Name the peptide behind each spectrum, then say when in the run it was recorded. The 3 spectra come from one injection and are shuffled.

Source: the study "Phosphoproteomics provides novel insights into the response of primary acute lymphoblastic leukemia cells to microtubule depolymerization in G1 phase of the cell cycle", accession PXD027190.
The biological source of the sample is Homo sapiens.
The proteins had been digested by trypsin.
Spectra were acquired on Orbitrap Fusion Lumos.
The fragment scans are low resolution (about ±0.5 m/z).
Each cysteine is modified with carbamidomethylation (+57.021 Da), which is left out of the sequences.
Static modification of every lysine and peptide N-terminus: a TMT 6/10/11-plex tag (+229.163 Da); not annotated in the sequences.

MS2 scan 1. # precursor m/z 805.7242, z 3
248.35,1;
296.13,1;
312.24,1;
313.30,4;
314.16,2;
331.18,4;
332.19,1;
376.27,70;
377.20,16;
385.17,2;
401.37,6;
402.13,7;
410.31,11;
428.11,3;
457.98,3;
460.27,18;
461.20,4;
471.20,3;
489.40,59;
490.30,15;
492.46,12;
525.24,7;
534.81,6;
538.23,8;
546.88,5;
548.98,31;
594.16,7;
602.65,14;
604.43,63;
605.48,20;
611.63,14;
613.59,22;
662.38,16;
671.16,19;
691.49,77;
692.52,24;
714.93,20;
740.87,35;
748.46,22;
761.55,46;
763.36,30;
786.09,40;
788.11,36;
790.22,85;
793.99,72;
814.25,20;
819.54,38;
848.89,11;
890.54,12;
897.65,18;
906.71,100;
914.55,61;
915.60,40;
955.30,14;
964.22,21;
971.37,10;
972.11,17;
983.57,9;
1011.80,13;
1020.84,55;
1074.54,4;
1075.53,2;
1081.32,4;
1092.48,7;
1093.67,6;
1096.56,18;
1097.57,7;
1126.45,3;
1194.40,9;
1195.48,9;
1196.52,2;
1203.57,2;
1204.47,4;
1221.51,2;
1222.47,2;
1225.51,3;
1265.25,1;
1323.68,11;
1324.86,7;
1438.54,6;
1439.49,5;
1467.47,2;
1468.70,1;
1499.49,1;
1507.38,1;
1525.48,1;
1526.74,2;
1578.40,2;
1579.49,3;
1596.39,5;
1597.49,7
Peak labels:
376.27: y_1
489.40: y_2
604.43: y_3
691.49: y_4
819.54: y_5
410.31: y_5++
890.54: y_6
1092.48: y_8
546.88: y_8++
611.63: y_9++
331.18: b_1
460.27: b_2
914.55: b_6
1323.68: b_9
662.38: b_9++
1438.54: b_10
763.36: b_11++
906.71: b_14++
964.22: b_15++
1020.84: b_16++
1074.54: y_8-H2O
983.57: b_7-H3PO4
492.46: b_7-H3PO4++
1096.56: b_8-H3PO4
548.98: b_8-H3PO4++
1225.51: b_9-H3PO4
613.59: b_9-H3PO4++
671.16: b_10-H3PO4++
790.22: b_12-H2O++
814.25: b_13-H3PO4++
897.65: b_14-H2O++
971.37: b_16-H3PO4++
377.20: y_1 iso1
461.20: b_2 iso1
490.30: y_2 iso1
605.48: y_3 iso1
692.52: y_4 iso1
915.60: b_6 iso1
1075.53: y_8-H2O iso1
1093.67: y_8 iso1
1097.57: b_8-H3PO4 iso1
1324.86: b_9 iso1
1439.49: b_10 iso1
Rank 1: TEPEEVS[+79.9663]IEDSAQSDLK
Chance of being right: 98%
Eluted at 34.4 min

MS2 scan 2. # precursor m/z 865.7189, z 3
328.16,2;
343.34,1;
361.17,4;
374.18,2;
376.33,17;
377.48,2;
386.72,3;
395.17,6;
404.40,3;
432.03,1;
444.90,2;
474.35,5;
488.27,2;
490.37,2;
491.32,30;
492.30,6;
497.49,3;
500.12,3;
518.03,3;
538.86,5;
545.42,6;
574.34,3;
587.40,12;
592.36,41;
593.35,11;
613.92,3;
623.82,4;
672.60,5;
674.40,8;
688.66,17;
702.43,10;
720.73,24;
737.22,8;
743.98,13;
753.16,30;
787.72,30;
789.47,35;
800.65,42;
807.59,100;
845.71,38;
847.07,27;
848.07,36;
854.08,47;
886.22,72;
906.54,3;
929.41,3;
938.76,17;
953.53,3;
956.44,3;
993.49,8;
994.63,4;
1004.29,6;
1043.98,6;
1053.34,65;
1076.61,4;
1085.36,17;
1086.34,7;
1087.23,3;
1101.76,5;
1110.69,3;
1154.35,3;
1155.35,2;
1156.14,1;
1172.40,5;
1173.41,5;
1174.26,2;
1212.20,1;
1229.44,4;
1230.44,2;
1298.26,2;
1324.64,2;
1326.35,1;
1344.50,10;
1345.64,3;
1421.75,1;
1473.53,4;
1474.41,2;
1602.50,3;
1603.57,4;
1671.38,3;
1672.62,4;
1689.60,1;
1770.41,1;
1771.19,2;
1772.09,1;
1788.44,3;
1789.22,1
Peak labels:
376.33: y_1
491.32: y_2
592.36: y_3
807.59: y_5
404.40: y_5++
906.54: y_6
361.17: b_1
474.35: b_2
545.42: b_3
674.40: b_4
956.44: b_6
1085.36: b_7
1172.40: b_8
1229.44: b_9
1344.50: b_10
1473.53: b_11
737.22: b_11++
1602.50: b_12
1689.60: b_13
938.76: b_15++
1053.34: b_17++
1110.69: b_18++
574.34: y_3-H2O
702.43: y_4-H2O
789.47: y_5-H2O
623.82: b_10-H3PO4++
688.66: b_11-H3PO4++
753.16: b_12-H3PO4++
886.22: b_14-H2O++
929.41: b_15-H2O++
953.53: b_16-H3PO4++
1043.98: b_17-H2O++
845.71: b_13++ or b_14-H3PO4++
377.48: y_1 iso1
492.30: y_2 iso1
593.35: y_3 iso1
1086.34: b_7 iso1
1173.41: b_8 iso1
1230.44: b_9 iso1
1345.64: b_10 iso1
1474.41: b_11 iso1
1603.57: b_12 iso1
Rank 1: MLAES[+79.9663]DESGDEESVSQTDK
Chance of being right: 98%
Eluted at 30.1 min

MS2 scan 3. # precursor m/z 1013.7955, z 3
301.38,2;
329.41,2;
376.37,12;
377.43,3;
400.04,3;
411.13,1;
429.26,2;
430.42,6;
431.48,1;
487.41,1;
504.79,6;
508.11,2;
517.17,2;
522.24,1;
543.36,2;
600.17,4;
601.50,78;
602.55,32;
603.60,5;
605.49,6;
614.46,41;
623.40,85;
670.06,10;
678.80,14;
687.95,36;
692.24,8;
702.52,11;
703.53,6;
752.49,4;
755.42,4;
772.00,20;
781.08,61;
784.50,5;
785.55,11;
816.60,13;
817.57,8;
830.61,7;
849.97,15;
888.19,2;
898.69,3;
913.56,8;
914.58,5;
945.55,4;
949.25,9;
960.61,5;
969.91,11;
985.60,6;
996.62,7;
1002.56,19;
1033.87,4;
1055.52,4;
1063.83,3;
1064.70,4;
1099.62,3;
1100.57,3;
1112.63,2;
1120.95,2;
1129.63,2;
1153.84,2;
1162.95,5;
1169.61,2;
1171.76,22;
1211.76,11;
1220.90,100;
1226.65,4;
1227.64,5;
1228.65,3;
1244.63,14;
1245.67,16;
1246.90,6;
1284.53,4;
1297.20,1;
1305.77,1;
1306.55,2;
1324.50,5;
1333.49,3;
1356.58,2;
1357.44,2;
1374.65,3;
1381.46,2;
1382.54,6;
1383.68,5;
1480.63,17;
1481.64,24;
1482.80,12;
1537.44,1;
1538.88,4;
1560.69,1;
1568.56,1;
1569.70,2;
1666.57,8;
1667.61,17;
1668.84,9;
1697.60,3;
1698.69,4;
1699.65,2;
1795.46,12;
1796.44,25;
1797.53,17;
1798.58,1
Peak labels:
376.37: y_1
601.50: y_3
702.52: y_4
816.60: y_5
945.55: y_6
1244.63: y_9
329.41: b_1
430.42: b_2
784.50: b_5
913.56: b_6
1099.62: b_8
1480.63: b_11
1169.61: b_19++
1226.65: y_9-H2O
1227.64: y_9-NH3
692.24: b_11-H3PO4++
377.43: y_1 iso1
431.48: b_2 iso1
602.55: y_3 iso1
703.53: y_4 iso1
817.57: y_5 iso1
914.58: b_6 iso1
1100.57: b_8 iso1
1228.65: y_9-NH3 iso1
Rank 1: VTPQEEADS[+79.9663]DVGEEPDSENTPQK
Chance of being right: 98%
Eluted at 27.0 min